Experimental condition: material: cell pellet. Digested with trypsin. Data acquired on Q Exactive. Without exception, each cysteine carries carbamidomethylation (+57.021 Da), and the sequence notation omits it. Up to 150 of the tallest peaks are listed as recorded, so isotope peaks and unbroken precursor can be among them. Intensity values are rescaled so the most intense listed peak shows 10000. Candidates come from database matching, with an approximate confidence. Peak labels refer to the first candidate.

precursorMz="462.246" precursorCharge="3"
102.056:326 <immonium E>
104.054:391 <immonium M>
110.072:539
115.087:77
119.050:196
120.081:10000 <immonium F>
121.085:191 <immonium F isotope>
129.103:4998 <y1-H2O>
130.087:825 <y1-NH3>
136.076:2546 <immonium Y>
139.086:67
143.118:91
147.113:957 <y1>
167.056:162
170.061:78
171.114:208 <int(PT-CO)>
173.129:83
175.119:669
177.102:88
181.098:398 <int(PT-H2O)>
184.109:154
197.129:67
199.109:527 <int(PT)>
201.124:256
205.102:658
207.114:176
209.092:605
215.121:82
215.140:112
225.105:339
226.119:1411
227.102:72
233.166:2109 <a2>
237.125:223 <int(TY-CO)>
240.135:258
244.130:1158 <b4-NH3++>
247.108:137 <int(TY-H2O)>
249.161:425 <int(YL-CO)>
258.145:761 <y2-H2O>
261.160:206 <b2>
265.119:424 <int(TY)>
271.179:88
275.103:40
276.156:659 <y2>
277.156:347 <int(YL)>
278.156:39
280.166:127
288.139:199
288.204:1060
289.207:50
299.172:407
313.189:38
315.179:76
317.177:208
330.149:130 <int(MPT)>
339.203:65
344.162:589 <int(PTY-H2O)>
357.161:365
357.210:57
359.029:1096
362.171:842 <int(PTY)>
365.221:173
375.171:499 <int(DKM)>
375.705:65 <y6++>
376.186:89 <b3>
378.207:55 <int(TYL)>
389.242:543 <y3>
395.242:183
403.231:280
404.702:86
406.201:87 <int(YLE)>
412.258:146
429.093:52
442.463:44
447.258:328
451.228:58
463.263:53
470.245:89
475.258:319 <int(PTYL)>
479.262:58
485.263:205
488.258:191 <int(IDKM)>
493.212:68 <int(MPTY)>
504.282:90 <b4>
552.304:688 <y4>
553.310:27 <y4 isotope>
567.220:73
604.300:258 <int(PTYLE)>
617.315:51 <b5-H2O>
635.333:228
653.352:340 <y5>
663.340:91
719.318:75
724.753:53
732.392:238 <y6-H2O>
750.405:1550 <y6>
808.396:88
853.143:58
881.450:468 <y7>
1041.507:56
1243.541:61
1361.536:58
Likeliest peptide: FIDKMPTYLEK (99%)
PTMs: none | From protein: Chemotaxis protein CheA (cheA, A0A0B7GWL2) | Measured neutral mass: 1383.716 Da | Order not fixed by the main ion series: F1-I2